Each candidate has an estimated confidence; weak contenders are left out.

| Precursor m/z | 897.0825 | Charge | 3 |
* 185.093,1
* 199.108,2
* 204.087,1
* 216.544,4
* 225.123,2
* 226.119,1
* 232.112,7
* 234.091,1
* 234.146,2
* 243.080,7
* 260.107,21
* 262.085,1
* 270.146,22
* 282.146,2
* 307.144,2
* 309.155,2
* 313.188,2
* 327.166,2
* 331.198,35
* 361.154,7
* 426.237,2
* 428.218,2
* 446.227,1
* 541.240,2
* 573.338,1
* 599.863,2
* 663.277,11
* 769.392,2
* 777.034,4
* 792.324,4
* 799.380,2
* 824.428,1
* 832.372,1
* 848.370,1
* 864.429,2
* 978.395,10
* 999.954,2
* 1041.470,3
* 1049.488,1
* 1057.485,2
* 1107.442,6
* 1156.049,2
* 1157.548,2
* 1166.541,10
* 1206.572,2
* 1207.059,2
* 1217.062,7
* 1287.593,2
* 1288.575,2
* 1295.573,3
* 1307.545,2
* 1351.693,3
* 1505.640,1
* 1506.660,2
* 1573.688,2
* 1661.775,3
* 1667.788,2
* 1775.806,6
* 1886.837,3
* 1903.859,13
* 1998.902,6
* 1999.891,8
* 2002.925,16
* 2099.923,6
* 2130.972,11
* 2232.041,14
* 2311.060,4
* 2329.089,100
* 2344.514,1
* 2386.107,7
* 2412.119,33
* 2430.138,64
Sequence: VC[Carbamidomethyl]TPTQVQNRPTSIEWEGC[Carbamidomethyl]DPSK
Assignment confidence: firm
Modified residues: carbamidomethylation on C2 and carbamidomethylation on C19
Theoretical neutral mass: 2688.2272 Da
Backbone bonds with an ion: 18 of 22
Protein match: Phosphatidylethanolamine binding protein (pebp1, Q6NYS4)
Location: 40-62
Taxon: Danio rerio
Assigned peaks: {"2329.089": "y20", "2430.138": "y21", "331.198": "y3", "2412.119": "y21-H2O", "260.107": "b2", "2002.925": "y17", "2232.041": "y19", "1903.859": "y16", "2130.972": "y18", "663.277": "y6", "978.395": "y8", "361.154": "b3", "232.112": "a2", "1775.806": "y15", "1107.442": "y9", "2311.060": "y20-H2O", "777.034": "y20+++", "792.324": "y7", "1295.573": "y22++", "1661.775": "y14", "1886.837": "y16-NH3", "1207.059": "y21-NH3++", "199.108": "internal TP", "327.166": "internal PTQ", "1307.545": "y11", "426.237": "internal PTQV", "234.146": "y2", "1057.485": "y18-NH3++", "309.155": "internal PTQ-H2O", "1206.572": "y21-H2O++", "541.240": "b5-H2O", "1156.049": "y20-H2O++", "313.188": "y3-H2O", "428.218": "y4-H2O", "446.227": "y4", "262.085": "internal C[Carbamidomethyl]T", "234.091": "internal C[Carbamidomethyl]T-CO", "1505.640": "y13", "185.093": "internal PS"}

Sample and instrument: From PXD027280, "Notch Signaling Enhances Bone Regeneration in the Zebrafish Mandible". Organism: Danio rerio. Homogenized mandible tissue protein (200 µg) digested by FASP with LysC and trypsin, C18 desalted; nanoUPLC 180 min reversed-phase gradient on Q Exactive HF, positive ESI, Top15 data-dependent HCD. Recorded for this sample: material: regenerating mandible tissue. Proteins were subjected to digestion with trypsin. These spectra were measured on Q Exactive HF. Multiply charged fragments may be listed at their singly charged m/z, since the data were charge-deconvoluted.